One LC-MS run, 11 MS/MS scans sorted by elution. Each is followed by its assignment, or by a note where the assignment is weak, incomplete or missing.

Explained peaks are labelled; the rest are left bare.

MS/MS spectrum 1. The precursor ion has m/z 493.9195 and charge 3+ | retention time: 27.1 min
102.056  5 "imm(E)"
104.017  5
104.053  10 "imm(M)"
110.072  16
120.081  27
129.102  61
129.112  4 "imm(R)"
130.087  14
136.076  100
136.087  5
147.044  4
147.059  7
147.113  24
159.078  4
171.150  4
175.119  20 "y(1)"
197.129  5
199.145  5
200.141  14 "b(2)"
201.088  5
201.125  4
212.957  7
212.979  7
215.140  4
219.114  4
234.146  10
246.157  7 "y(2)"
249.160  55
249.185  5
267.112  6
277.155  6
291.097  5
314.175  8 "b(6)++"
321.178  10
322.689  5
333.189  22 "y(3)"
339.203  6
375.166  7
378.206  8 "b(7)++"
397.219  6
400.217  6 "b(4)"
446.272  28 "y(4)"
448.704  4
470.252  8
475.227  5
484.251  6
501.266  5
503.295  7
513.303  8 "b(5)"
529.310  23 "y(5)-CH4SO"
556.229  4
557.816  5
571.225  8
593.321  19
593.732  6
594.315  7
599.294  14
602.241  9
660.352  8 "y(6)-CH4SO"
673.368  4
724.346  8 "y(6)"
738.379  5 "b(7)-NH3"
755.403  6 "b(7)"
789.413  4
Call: AKEAINQMM(+15.99)LSAR at M+1 (0.60); AKEAINQM(+15.99)MLSAR at M+1 (0.40)
These differ only in where the modification sits.
Source protein: Plasmalemma vesicle associated protein (PLVAP, Q3ZC85)

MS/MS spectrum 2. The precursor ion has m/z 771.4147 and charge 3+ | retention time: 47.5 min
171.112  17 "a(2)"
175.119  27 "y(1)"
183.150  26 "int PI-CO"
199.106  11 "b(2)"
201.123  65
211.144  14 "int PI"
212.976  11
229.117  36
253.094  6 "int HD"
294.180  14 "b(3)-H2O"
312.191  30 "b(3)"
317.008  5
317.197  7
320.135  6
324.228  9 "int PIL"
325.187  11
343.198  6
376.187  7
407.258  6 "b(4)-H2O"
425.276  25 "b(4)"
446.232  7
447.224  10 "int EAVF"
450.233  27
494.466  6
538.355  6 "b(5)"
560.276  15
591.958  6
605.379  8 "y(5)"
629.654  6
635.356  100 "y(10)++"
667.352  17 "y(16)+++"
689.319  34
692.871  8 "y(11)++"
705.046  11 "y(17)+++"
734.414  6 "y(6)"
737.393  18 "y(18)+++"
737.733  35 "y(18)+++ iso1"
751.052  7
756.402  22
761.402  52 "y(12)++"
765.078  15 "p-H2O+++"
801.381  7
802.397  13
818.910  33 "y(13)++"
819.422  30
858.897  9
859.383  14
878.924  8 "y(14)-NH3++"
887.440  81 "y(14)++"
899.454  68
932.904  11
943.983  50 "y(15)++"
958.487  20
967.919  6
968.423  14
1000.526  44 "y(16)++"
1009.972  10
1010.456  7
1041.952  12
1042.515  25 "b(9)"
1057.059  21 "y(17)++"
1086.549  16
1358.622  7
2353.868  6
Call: TPILLHDHDERLHEAVFLR at M+1 (0.99)
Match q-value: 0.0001; Source protein: N-acyl-aliphatic-L-amino acid amidohydrolase (ACY1, F1MR63); Residues whose order the peaks leave open: E10-H13, A15-L18

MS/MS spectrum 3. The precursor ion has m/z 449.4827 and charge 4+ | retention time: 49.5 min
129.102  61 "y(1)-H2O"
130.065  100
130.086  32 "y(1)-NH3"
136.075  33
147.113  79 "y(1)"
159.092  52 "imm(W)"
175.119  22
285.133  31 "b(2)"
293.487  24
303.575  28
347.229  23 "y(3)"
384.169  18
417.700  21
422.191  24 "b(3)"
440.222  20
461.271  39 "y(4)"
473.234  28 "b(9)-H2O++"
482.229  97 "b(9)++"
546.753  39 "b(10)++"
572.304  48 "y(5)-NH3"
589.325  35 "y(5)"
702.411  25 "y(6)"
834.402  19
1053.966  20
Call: HFHALGGWGELQNSIK at M+1 (0.99)
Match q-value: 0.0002; Source protein: Leukotriene A-4 hydrolase (LTA4H, Q3SZH7); Residues whose order the peaks leave open: H1-F2, A4-G9, S14-I15

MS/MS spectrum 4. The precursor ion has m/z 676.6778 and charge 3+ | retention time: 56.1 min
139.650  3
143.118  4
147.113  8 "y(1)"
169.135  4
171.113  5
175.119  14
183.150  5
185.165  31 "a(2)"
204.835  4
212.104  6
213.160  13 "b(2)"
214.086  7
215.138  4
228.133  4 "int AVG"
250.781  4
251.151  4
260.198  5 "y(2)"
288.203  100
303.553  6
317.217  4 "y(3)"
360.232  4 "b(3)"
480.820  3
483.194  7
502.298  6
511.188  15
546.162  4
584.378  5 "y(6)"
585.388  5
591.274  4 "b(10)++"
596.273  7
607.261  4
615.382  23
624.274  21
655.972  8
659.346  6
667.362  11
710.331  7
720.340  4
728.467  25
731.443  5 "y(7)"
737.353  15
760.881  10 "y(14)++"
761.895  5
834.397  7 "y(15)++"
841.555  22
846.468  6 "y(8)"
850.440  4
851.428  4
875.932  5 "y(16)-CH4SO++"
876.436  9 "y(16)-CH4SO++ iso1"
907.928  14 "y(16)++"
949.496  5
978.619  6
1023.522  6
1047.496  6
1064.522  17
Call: VLFM(+15.99)SSEENKDFPAVGLK at M+1 (0.99)
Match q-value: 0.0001; Source protein: Glycoprotein-N-acetylgalactosamine 3-beta-galactosyltransferase 1 (C1GALT1, Q0VC84); Residues whose order the peaks leave open: V1-L2, S5-K10, P13-V15

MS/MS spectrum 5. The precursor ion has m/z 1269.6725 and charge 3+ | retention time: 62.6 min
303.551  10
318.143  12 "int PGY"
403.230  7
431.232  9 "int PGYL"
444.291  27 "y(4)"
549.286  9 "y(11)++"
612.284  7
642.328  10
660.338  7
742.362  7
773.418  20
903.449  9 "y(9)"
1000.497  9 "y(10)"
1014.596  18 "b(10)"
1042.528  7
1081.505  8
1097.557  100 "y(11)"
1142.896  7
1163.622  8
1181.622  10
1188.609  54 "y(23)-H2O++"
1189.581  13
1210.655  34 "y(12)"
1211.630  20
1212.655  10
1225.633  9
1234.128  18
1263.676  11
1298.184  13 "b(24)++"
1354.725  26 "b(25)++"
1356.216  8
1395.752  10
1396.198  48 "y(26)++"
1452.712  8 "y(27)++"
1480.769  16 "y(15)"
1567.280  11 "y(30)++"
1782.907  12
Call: IKPGYLGTAIPHYDVQ(+0.98)VIDDKGNVLPPGTEGDVGIR at M+2 (0.80); IKPGYLGTAIPHYDVQVIDDKGN(+0.98)VLPPGTEGDVGIR at M+2 (0.05)
Source protein: medium-chain acyl-CoA ligase (ACSM2B, A0AAA9T6J3)

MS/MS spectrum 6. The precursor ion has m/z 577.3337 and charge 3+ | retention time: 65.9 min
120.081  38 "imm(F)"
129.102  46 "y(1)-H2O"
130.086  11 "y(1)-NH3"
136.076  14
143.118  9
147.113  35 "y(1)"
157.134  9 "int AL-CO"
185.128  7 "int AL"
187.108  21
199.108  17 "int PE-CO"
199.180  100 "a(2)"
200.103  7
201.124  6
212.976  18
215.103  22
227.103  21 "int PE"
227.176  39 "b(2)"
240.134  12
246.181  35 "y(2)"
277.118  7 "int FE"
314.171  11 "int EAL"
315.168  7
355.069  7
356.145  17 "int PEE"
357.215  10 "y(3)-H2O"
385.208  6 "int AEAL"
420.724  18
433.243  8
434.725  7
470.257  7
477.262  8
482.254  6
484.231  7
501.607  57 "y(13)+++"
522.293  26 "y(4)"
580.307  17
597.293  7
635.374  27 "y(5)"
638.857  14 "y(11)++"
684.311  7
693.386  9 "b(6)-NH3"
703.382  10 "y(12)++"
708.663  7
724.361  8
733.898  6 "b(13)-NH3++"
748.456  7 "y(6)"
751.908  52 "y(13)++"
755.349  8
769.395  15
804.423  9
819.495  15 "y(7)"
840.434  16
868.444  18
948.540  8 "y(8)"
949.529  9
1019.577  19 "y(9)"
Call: LLPEEKAEALLFEVK at M+1 (0.99)
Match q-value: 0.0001; Source protein: Ectonucleoside triphosphate diphosphohydrolase 5 (ENTPD5, E1BPW0); Residues whose order the peaks leave open: E5-K6, F12-E13

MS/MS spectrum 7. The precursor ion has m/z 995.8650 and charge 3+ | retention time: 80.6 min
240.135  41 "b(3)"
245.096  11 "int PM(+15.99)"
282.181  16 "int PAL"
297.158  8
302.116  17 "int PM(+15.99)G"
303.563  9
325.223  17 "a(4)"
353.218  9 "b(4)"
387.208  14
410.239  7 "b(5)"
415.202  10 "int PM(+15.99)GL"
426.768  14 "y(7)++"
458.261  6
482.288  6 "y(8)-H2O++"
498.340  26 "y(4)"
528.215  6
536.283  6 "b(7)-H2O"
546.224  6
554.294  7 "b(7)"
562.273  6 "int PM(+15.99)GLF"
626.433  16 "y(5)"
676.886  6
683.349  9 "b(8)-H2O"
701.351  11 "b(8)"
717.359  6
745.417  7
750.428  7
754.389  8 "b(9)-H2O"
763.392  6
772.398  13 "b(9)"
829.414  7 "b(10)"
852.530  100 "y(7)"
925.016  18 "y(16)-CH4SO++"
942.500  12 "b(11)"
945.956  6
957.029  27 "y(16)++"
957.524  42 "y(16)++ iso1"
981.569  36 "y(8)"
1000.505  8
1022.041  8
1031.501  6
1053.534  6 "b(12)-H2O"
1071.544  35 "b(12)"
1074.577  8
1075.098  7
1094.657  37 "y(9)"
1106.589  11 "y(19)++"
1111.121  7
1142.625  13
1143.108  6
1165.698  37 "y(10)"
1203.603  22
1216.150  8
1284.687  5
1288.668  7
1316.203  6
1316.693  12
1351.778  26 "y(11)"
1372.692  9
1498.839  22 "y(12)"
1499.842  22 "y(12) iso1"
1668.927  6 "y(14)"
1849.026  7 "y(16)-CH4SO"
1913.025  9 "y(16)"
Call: APALGGSFAGLEPM(+15.99)GLFWALEPEKPLLR at M+2 (0.95)
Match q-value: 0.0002; Source protein: Acyl-CoA thioesterase 4 (DNAL1, F1MS49); Residues whose order the peaks leave open: A1-A3, G6-S7, P13-M14, G15-L16, P22-E23, P25-R28

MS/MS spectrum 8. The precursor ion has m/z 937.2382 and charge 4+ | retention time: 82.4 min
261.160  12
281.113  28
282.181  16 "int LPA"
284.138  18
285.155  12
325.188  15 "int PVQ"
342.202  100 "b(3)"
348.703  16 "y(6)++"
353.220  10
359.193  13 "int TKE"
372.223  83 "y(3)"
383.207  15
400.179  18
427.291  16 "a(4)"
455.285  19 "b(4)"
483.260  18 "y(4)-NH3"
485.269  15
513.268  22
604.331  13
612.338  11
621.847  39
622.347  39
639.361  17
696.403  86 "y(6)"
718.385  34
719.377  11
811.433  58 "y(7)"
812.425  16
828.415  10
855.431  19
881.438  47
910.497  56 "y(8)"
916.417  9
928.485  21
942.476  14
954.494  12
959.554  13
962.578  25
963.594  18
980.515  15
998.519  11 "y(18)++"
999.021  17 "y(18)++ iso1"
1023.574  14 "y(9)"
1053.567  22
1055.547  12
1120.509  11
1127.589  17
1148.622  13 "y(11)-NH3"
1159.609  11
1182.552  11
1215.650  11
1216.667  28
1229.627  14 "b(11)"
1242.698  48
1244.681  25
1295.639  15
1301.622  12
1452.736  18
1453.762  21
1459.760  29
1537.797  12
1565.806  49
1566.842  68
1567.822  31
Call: VELLPALTDNYMYLLIDEDTKEAAIVDPVQPQK at M+1 (0.85)
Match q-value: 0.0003; Source protein: Hydroxyacylglutathione hydrolase, mitochondrial (HAGH, Q3B7M2); Residues whose order the peaks leave open: V1-L3, P5-Y11, M12-L15, I16-A24, P28-Q30, P31-K33

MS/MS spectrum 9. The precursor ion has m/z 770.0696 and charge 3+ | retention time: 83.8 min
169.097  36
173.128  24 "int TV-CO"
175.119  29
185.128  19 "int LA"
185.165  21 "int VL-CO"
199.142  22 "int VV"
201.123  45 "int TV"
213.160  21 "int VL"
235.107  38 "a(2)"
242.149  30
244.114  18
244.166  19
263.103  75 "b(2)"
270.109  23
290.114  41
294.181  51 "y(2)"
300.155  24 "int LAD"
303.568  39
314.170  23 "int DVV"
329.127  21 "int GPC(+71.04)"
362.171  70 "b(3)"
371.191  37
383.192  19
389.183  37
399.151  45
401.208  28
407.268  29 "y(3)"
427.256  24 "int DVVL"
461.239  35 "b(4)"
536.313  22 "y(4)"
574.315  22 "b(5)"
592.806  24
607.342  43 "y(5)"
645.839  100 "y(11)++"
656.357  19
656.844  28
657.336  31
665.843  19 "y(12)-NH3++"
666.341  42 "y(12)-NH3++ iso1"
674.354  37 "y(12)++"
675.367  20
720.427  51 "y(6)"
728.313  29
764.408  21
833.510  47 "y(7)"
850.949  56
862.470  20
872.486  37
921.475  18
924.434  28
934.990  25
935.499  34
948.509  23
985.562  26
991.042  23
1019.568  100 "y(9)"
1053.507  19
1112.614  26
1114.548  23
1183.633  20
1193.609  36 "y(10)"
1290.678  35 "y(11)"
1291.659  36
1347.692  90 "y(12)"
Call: FDVVLADTVGPC(+71.04)GELLAEIFK at M+1 (0.99)
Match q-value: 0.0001; Source protein: UDP-glucuronosyltransferase (LOC100138004, E1BBB3); Residues whose order the peaks leave open: F1-D2, A6-V9, G13-E14, F20-K21

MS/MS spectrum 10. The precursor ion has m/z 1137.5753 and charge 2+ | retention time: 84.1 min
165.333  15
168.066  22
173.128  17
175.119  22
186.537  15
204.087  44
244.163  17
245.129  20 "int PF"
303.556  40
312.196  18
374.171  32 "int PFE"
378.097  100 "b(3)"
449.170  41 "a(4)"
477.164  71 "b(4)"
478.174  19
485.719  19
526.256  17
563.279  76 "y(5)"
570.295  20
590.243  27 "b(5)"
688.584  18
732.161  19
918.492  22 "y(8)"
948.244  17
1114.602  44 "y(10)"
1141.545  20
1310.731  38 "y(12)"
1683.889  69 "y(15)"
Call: DDM(+15.99)VLPFEPVPVIEIPDFGK at M+1 (0.90)
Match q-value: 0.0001; Source protein: Leucine--tRNA ligase, cytoplasmic (LARS1, A0A3S5ZPT9); Residues whose order the peaks leave open: D1-M3, P6-E8, P9-V10, P11-V12, I13-I15, P16-K20

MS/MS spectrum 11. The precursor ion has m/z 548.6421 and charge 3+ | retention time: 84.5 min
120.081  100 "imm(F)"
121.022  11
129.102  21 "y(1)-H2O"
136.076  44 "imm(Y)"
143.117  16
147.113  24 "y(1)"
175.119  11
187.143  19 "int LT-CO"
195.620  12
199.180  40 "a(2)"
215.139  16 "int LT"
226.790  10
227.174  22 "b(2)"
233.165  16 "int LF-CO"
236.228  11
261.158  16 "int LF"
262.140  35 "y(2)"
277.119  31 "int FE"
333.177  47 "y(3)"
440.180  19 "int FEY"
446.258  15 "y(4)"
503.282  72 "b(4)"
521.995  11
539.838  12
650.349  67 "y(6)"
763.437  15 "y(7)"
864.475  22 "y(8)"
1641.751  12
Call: LLFEYLTLFGIADK at M+1 (0.99)
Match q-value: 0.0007; Residues whose order the peaks leave open: F3-E4, Y5-L6, F9-G10

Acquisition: The sample was prepared from Bos taurus. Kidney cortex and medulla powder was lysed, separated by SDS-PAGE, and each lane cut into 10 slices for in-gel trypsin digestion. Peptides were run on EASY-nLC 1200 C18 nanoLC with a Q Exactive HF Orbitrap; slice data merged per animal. Sample conditions: strain: German Holstein; material: kidney cortex and medulla; medium: total mixed ration, 15% crude protein. The digesting enzyme was trypsin. Instrument | Q Exactive HF.